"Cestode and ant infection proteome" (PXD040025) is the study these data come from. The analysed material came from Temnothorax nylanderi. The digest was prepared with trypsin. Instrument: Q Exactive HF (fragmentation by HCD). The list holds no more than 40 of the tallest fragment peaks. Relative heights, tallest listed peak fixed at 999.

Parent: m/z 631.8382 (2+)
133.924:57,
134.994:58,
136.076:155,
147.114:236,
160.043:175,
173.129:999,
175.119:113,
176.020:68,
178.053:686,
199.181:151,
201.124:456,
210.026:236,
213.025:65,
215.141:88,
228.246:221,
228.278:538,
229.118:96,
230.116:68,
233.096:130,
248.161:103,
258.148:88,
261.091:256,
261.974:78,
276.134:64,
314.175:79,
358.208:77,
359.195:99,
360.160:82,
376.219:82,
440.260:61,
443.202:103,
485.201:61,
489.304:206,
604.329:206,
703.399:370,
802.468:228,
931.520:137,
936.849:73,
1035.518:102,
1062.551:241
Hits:
  SIMEVVDIQTK: near certain, 99%
Molecular formula: C54H95N13O19S; Calculated mass: 1261.6588 Da; Precursor error: +2.4 ppm; Intensity explained: 52%; Precursor neutral mass: 1261.662 Da; Residues the ladder does not order: S1-I2, M3-E4
Annotated peaks:
y1+ 147.114
a2+ 173.129
b2+ 201.124
internal EV 229.118
internal ME-CO 233.096
y2+ 248.161
internal ME 261.091
y3-H2O+ 358.208
y3-NH3+ 359.195
internal MEV 360.160
y3+ 376.219
y4+ 489.304
y5+ 604.329
y6+ 703.399
y7+ 802.468
y9+ 1062.551